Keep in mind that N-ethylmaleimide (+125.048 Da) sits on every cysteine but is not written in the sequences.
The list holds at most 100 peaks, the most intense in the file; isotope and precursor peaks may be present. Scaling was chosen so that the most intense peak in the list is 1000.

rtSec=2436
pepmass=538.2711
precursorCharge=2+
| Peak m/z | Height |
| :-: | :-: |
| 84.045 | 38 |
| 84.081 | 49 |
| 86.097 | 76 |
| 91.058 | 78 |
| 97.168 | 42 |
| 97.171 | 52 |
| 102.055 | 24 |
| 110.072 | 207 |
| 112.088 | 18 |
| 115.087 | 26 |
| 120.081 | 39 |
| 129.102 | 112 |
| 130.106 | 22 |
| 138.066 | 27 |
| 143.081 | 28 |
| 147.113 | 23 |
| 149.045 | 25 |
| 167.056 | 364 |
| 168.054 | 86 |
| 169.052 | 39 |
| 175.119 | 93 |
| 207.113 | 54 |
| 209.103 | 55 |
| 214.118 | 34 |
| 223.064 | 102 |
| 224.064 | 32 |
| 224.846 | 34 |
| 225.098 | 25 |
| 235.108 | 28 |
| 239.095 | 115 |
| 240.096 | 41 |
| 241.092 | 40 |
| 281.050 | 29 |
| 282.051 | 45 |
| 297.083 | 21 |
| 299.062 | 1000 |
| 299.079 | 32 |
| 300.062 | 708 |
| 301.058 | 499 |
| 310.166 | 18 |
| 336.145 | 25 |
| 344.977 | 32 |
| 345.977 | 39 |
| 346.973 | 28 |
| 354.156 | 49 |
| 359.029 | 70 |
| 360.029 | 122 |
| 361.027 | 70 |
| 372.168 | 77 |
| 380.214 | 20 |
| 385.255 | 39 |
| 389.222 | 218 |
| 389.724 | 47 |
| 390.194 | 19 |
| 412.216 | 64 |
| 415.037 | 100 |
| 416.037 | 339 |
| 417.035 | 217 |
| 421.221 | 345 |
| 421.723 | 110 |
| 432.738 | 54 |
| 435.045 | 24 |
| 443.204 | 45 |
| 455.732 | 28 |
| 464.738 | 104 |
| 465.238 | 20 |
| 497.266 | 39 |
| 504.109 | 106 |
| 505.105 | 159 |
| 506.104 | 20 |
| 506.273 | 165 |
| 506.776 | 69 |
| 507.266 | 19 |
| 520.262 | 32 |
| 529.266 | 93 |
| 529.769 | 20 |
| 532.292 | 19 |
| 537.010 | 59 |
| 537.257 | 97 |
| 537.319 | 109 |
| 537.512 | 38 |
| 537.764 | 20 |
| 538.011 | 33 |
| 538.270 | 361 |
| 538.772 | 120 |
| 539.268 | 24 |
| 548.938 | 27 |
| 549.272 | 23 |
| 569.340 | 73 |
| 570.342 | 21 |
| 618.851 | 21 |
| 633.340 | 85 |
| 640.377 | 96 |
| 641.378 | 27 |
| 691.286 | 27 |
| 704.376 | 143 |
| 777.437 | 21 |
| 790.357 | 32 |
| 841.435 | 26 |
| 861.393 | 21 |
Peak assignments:
y1: 175.119
y3: 385.255
y4: 532.292
y5: 633.340
y6: 704.376
y7: 841.435
y7²⁺: 421.221
y8²⁺: 464.738
b2: 235.108
b3: 372.168
b4: 443.204
b6: 691.286
y5-CH4SO: 569.340
y6-CH4SO: 640.377
y7-CH4SO: 777.437
y7-CH4SO²⁺: 389.222
y7-H2O²⁺: 412.216
y8-CH4SO²⁺: 432.738
y8-H2O²⁺: 455.732
b3-H2O: 354.156
a2: 207.113
p-CH4SO²⁺: 506.273
p-H2O²⁺: 529.266
p²⁺: 538.270
imm(L/I): 86.097
imm(H): 110.072
imm(R-NH3): 112.088
imm(F): 120.081
y7-CH4SO²⁺ iso1: 389.724
y7²⁺ iso1: 421.723
y8²⁺ iso1: 465.238
p-CH4SO²⁺ iso1: 506.776
p-H2O²⁺ iso1: 529.769
p²⁺ iso1: 538.772
y5-CH4SO iso1: 570.342
y6-CH4SO iso1: 641.378
Putative peptide: FSHATM[Oxidation]PLR
Confidence in the match: firm, 99%
PTMs: oxidation on M6
Molecular formula: C47H74N14O13S
Mass error: -0.4 ppm
Intensity explained: 34%
Bond coverage: 7 of 8
Neutral mass: 1074.528 Da
Residues whose order the peaks leave open: P7-L8

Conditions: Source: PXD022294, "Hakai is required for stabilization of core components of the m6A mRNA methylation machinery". Taxon: Drosophila melanogaster. Sample details: strain: S2R+; material: cells; genotype: control knockdown (lacZ dsRNA). Cleaved with trypsin. Mass spectrometer: Q Exactive Plus. Fragmentation method: HCD.